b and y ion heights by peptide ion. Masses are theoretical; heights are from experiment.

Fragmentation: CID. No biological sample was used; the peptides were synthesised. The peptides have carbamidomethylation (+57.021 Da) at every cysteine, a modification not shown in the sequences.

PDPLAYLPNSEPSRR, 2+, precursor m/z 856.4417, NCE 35
310.1397 1 b(3)
331.2201 1 y(2)
418.2521 1 y(3)
423.2148 1 y(7)^2+
423.2238 1 b(4)
471.7412 1 y(8)^2+
494.2609 1 b(5)
515.3049 2 y(4)
528.2833 1 y(9)^2+
644.3475 1 y(5)
645.3335 1 y(11)^2+
657.3243 1 b(6)
701.8755 1 y(12)^2+
731.3795 1 y(6)
750.4019 100 y(13)^2+
769.3859 1 b(14)^2+
770.4083 1 b(7)
807.9153 1 y(14)^2+
845.4224 1 y(7)
867.4611 1 b(8)
942.4752 2 y(8)
981.5040 1 b(9)
1055.5592 1 y(9)
1068.5360 1 b(10)
1197.5786 1 b(11)
1218.6226 1 y(10)
1289.6597 1 y(11)
1294.6313 1 b(12)
1381.6635 1 b(13)
1402.7438 1 y(12)
1537.7645 1 b(14)

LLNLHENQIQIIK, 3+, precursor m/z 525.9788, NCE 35
147.1128 1 y(1)
187.1441 1 y(3)^2+
227.1754 22 b(2)
251.1734 1 y(4)^2+
260.1969 3 y(2)
296.1843 2 b(5)^2+
307.7154 2 y(5)^2+
341.2183 4 b(3)
360.7056 2 b(6)^2+
371.7447 1 y(6)^2+
373.2809 5 y(3)
417.7271 4 b(7)^2+
428.7662 3 y(7)^2+
454.3024 4 b(4)
481.7563 14 b(8)^2+
493.2875 4 y(8)^2+
501.3395 26 y(4)
538.2984 5 b(9)^2+
561.8170 32 y(9)^2+
591.3613 3 b(5)
602.3276 13 b(10)^2+
614.4236 27 y(5)
618.3589 25 y(10)^2+
658.8697 35 b(11)^2+
715.4117 8 b(12)^2+
720.4039 3 b(6)
731.9225 100 y(12)^2+
742.4822 6 y(6)
834.4468 3 b(7)
856.5251 6 y(7)
962.5054 4 b(8)
985.5677 4 y(8)
1075.5895 1 b(9)
1122.6266 1 y(9)
1203.6481 2 b(10)
1235.7107 1 y(10)
1316.7321 1 b(11)

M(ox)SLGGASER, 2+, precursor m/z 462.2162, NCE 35
175.1190 17 y(1)
235.0747 39 b(2)
260.1297 1 y(5)^2+
304.1616 4 y(2)
345.1825 4 y(7)^2+
348.1588 47 b(3)
391.1936 16 y(3)
405.1802 16 b(4)
519.2521 21 y(5)
533.2388 6 b(6)
576.2736 100 y(6)
620.2708 6 b(7)
689.3577 33 y(7)
749.3134 4 b(8)
776.3897 7 y(8)

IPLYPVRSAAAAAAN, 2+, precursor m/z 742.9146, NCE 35
211.1441 2 b(2)
275.1350 5 y(3)
324.2282 7 b(3)
346.1721 15 y(4)
417.2092 3 y(5)
420.2605 1 b(7)^2+
487.2915 29 b(4)
488.2463 7 y(6)
499.2951 4 b(9)^2+
499.7725 4 y(11)^2+
559.2834 4 y(7)
570.3322 20 b(11)^2+
581.3042 3 y(12)^2+
584.3442 2 b(5)
605.8508 70 b(12)^2+
641.3693 92 b(13)^2+
646.3155 1 y(8)
676.8879 100 b(14)^2+
683.4127 6 b(6)
686.3726 17 y(14)^2+
802.4166 6 y(9)
839.5138 7 b(7)
901.4850 3 y(10)
926.5458 4 b(8)
997.5829 15 b(9)
998.5378 85 y(11)
1068.6200 20 b(10)
1139.6571 29 b(11)
1161.6011 15 y(12)
1210.6942 30 b(12)
1274.6852 8 y(13)
1281.7313 7 b(13)
1352.7686 3 b(14)
1371.7379 1 y(14)

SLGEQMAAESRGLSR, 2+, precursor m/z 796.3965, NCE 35
258.1448 1 b(3)
262.1510 1 y(2)
375.2350 2 y(3)
387.1874 2 b(4)
432.2565 6 y(4)
438.2383 4 y(8)^2+
515.2460 4 b(5)
539.2771 4 y(10)^2+
588.3576 1 y(5)
603.3064 16 y(11)^2+
609.2826 1 b(12)^2+
646.2865 3 b(6)
675.3896 64 y(6)
696.3384 14 y(13)^2+
709.3406 6 b(14)^2+
717.3236 43 b(7)
788.3607 100 b(8)
804.4323 1 y(7)
875.4694 2 y(8)
917.4033 5 b(9)
946.5065 4 y(9)
1004.4354 2 b(10)
1077.5470 2 y(10)
1160.5365 8 b(11)
1205.6056 3 y(11)
1217.5579 2 b(12)
1330.6420 3 b(13)
1391.6696 1 y(13)
1417.6740 6 b(14)

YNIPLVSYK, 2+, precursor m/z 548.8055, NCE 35
248.6419 1 y(4)^2+
278.1135 57 b(2)
305.1840 1 y(5)^2+
310.1761 1 y(2)
353.7103 1 y(6)^2+
391.1976 25 b(3)
397.2082 9 y(3)
410.2524 3 y(7)^2+
467.2738 1 y(8)^2+
488.2504 1 b(4)
496.2766 2 y(4)
601.3344 1 b(5)
609.3607 3 y(5)
700.4028 6 b(6)
706.4134 100 y(6)
787.4349 1 b(7)
819.4974 25 y(7)
933.5404 2 y(8)
950.4982 1 b(8)

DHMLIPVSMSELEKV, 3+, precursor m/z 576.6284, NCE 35
188.1155 1 y(3)^2+
192.5704 1 b(3)^2+
246.1812 6 y(2)
249.1125 1 b(4)^2+
253.0931 1 b(2)
305.6545 1 b(5)^2+
309.1789 1 y(5)^2+
352.6949 1 y(6)^2+
354.1809 8 b(6)^2+
375.2238 3 y(3)
384.1336 1 b(3)
418.2151 2 y(7)^2+
447.2311 6 b(8)^2+
488.3079 5 y(4)
497.2177 3 b(4)
511.2654 1 y(9)^2+
512.7513 3 b(9)^2+
556.2674 3 b(10)^2+
559.7917 13 y(10)^2+
610.3018 23 b(5)
616.3337 1 y(11)^2+
617.3505 4 y(5)
620.7887 3 b(11)^2+
677.3307 10 b(12)^2+
704.3825 9 y(6)
707.3545 2 b(6)
738.3961 1 y(13)^2+
741.8520 45 b(13)^2+
805.8995 100 b(14)^2+
806.4229 100 b(7)
806.9255 38 y(14)^2+
835.4230 3 y(7)
893.4550 3 b(8)
922.4550 8 y(8)
1021.5234 1 y(9)
1024.4955 1 b(9)
1111.5275 1 b(10)
1118.5762 1 y(10)
1231.6603 1 y(11)
1240.5701 1 b(11)
1353.6542 1 b(12)
1482.6967 2 b(13)

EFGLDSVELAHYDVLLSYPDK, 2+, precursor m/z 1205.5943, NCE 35
359.1925 16 y(3)
447.2238 1 b(4)
522.2559 15 y(4)
562.2507 2 b(5)
609.2878 27 y(5)
649.2828 1 b(6)
675.3405 1 y(11)^2+
722.3719 20 y(6)
748.3512 3 b(7)
767.4010 1 y(13)^2+
788.3699 3 b(14)^2+
835.4560 22 y(7)
844.9119 3 b(15)^2+
877.3938 5 b(8)
881.4565 4 y(15)^2+
901.4540 1 b(16)^2+
934.5244 19 y(8)
944.9700 1 b(17)^2+
990.4778 4 b(9)
1026.5017 1 b(18)^2+
1039.0281 10 y(18)^2+
1049.5514 20 y(9)
1061.5150 14 b(10)
1067.5388 16 y(19)^2+
1075.0281 1 b(19)^2+
1141.0730 7 y(20)^2+
1198.5739 4 b(11)
1212.6146 14 y(10)
1349.6736 100 y(11)
1361.6372 11 b(12)
1420.7107 57 y(12)
1476.6642 18 b(13)
1533.7948 28 y(13)
1575.7325 15 b(14)
1662.8374 44 y(14)
1688.8167 15 b(15)
1761.9058 5 y(15)
1801.9006 27 b(16)
1848.9379 8 y(16)
1888.9327 11 b(17)
1963.9647 5 y(17)

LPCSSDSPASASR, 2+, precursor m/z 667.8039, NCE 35
211.1441 1 b(2)
262.1510 2 y(2)
333.1881 2 y(3)
371.1747 8 b(3)
420.2201 5 y(4)
439.2041 1 y(9)^2+
458.2068 2 b(4)
491.2572 2 y(5)
545.2388 5 b(5)
562.7355 11 y(11)^2+
588.3100 20 y(6)
611.2618 100 y(12)^2+
660.2657 12 b(6)
675.3420 24 y(7)
747.2978 3 b(7)
790.3690 13 y(8)
844.3505 1 b(8)
877.4010 19 y(9)
915.3876 2 b(9)
964.4330 24 y(10)
1002.4197 2 b(10)
1073.4568 1 b(11)
1124.4636 21 y(11)
1160.4888 1 b(12)
1221.5165 1 y(12)

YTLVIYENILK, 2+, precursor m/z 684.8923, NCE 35
260.1969 8 y(2)
265.1183 10 b(2)
373.2809 7 y(3)
378.2024 14 b(3)
390.2185 3 y(6)^2+
477.2708 32 b(4)
487.3239 13 y(4)
496.2948 4 y(8)^2+
590.3548 34 b(5)
603.3607 14 y(10)^2+
616.3665 22 y(5)
753.4182 13 b(6)
779.4298 75 y(6)
882.4608 9 b(7)
892.5139 100 y(7)
991.5823 37 y(8)
996.5037 6 b(8)
1104.6664 26 y(9)
1109.5878 10 b(9)
1205.7140 5 y(10)
1222.6718 21 b(10)

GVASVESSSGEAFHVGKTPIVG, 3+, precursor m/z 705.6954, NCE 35
228.1343 1 b(3)
288.1918 1 y(3)
315.1663 3 b(4)
385.2445 2 y(4)
414.2347 5 b(5)
454.2716 5 y(9)^2+
486.2922 1 y(5)
527.8058 2 y(10)^2+
543.2773 3 b(6)
563.3244 7 y(11)^2+
614.3872 1 y(6)
627.8457 3 y(12)^2+
630.3093 7 b(7)
656.3564 12 y(13)^2+
671.4086 5 y(7)
673.3046 3 b(14)^2+
717.3414 1 b(8)
722.8388 1 b(15)^2+
743.3884 21 y(15)^2+
751.3495 1 b(16)^2+
770.4771 2 y(8)
786.9045 43 y(16)^2+
804.3734 2 b(9)
815.3970 1 b(17)^2+
851.4258 100 y(17)^2+
861.3948 1 b(10)
865.9208 1 b(18)^2+
900.9600 28 y(18)^2+
907.5359 2 y(9)
914.4472 1 b(19)^2+
944.4760 29 y(19)^2+
970.9893 17 b(20)^2+
979.9945 23 y(20)^2+
990.4374 1 b(11)
1020.5234 1 b(21)^2+
1029.5287 1 y(21)^2+
1054.6044 1 y(10)
1061.4746 1 b(12)
1125.6415 1 y(11)
1208.5430 1 b(13)
1254.6841 1 y(12)
1311.7056 1 y(13)
1345.6019 1 b(14)
1398.7375 1 y(14)
1444.6703 1 b(15)
1485.7697 1 y(15)